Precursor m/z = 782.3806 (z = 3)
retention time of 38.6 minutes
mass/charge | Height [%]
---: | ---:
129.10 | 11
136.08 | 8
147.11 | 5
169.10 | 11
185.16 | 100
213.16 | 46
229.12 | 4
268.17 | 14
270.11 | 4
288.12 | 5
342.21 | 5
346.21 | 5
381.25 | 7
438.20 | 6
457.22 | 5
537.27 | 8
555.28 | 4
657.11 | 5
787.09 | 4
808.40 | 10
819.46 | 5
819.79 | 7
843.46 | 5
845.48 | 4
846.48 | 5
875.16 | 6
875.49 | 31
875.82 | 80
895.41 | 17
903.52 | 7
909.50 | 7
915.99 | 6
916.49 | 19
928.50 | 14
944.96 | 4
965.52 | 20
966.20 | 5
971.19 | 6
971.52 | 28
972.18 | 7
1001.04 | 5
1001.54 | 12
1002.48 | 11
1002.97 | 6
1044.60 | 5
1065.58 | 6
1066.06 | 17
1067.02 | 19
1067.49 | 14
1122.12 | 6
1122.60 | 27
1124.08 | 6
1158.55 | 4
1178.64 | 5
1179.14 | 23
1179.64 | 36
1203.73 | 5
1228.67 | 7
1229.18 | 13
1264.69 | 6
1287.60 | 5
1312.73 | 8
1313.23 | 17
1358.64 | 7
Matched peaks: 147.11 -> y1+ +K, 1158.55 -> y9+, 1287.60 -> y10+ +E, 1358.64 -> y11+ +A, 808.40 -> y14++ +ASV, 895.41 -> y15++ +C(pam), 944.96 -> y16++ +V, 1002.48 -> y17++ +D, 213.16 -> b2+ +VL, 342.21 -> b3+ +E, 457.22 -> b4+ +D, 129.10 -> y1-H2O+, 185.16 -> a2+, 136.08 -> Y immonium
Best hit: VLEDVC(pam)ASVAEYMKNQEFAK (35%); or none of these (65%)
Measured neutral mass: 2344.120 Da

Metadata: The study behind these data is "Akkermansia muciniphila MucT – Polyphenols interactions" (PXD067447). The sample was prepared from Akkermansia muciniphila ATCC BAA-835. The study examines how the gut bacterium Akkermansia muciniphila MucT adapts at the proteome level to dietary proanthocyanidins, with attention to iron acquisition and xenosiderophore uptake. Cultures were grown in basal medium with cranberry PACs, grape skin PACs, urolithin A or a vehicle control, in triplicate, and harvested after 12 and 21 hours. Sample conditions: strain: MucT (ATCC BAA-835); material: cells; medium: basal medium; treatment: vehicle control; time: 12 h. The proteins underwent trypsin digestion. Fragment spectra were generated by HCD and measured on Orbitrap Exploris 480.